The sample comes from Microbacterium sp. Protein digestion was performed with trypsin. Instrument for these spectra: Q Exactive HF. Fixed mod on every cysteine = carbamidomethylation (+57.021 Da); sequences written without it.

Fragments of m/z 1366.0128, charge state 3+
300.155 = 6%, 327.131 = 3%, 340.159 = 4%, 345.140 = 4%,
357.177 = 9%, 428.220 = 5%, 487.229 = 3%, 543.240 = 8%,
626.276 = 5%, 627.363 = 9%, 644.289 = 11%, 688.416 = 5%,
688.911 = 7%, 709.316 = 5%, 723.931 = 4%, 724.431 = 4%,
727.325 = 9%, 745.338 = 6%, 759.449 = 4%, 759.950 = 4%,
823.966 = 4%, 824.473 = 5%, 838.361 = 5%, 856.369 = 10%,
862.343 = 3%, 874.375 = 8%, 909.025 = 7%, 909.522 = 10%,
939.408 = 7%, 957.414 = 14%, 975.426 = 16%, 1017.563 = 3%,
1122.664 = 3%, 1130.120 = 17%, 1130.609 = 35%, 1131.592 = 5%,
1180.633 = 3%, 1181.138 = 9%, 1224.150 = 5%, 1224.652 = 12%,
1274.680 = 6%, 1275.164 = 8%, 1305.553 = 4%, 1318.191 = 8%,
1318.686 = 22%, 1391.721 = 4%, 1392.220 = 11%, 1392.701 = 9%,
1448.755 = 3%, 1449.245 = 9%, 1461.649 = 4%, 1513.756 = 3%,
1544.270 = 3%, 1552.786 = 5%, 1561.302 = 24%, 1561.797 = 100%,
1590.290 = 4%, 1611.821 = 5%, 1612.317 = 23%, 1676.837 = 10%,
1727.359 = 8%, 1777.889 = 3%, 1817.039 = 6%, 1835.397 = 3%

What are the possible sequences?
ADIQDTTETPQNFSTSTPETDAVEAAPRPVLSVPGAAVGR
Confidence in the match: 0.99

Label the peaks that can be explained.
627.363 -> y7, 1122.664 -> y12, 688.416 -> y14^2, 723.931 -> y15^2, 759.449 -> y16^2, 823.966 -> y17^2, 1817.039 -> y19, 909.025 -> y19^2, 1130.120 -> y23^2, 1180.633 -> y24^2, 1224.150 -> y25^2, 1274.680 -> y26^2, 1318.191 -> y27^2, 1391.721 -> y28^2, 1448.755 -> y29^2, 1561.302 -> y31^2, 1611.821 -> y32^2, 300.155 -> b3, 543.240 -> b5, 644.289 -> b6, 745.338 -> b7, 874.375 -> b8, 975.426 -> b9, 1461.649 -> b13, 909.522 -> y10-NH3, 1552.786 -> y31-NH3^2, 626.276 -> b6-H2O, 727.325 -> b7-H2O, 856.369 -> b8-H2O, 957.414 -> b9-H2O, 327.131 -> int(QDT-H2O), 345.140 -> int(QDT), 357.177 -> int(DIQ), 487.229 -> int(PQNF), 724.431 -> y15^2 M+1, 759.950 -> y16^2 M+1, 824.473 -> y17^2 M+1, 1181.138 -> y24^2 M+1, 1224.652 -> y25^2 M+1, 1318.686 -> y27^2 M+1, 1392.220 -> y28^2 M+1, 1449.245 -> y29^2 M+1

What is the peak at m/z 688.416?
m/z 688.416 is identified as y14^2, representing the last 14 residues (PRPVLSVPGAAVGR), charge 2+.

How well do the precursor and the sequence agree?
With a calculated m/z of 1366.0084, the error comes to +3.2 ppm.